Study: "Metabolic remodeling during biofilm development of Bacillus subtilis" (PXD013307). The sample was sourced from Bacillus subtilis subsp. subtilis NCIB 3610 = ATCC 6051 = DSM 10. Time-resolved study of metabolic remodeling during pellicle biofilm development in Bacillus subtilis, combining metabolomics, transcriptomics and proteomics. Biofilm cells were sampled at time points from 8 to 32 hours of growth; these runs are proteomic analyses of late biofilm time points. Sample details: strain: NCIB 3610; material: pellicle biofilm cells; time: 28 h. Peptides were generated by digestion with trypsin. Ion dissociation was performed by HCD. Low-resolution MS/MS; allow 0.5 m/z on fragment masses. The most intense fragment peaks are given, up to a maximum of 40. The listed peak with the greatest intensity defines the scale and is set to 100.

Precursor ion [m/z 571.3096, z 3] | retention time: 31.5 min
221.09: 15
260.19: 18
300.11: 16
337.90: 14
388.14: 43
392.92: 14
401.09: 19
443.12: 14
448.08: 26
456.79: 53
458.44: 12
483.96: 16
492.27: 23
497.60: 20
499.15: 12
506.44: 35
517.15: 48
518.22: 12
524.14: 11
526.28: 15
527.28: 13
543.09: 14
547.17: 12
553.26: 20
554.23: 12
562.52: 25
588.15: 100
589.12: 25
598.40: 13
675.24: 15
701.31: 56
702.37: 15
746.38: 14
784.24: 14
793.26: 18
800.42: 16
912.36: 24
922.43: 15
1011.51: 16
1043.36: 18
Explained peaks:
y4	388.14
y5	517.15
y6	588.15
y7	701.31
y8	800.42
y8 2+	401.09
b4	526.28
b6	784.24
b6 2+	392.92
b7	912.36
b7 2+	456.79
b8	1011.51
b8 2+	506.44
b10 2+	598.40
y3-NH3	300.11
y5-H2O	499.15
y5 13C	518.22
y6 13C	589.12
y7 13C	702.37
Proposed peptide: KIFHEEQVLAEAAAR
Confidence: 99%
PTMs: none
Theoretical neutral mass: 1710.9053 Da
Share of listed intensity explained: 61%
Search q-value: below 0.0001
Protein match: Amicoumacin kinase (amiN, O34640)
Location: 10-24
Species: Bacillus subtilis
Precursor neutral mass: 1710.907 Da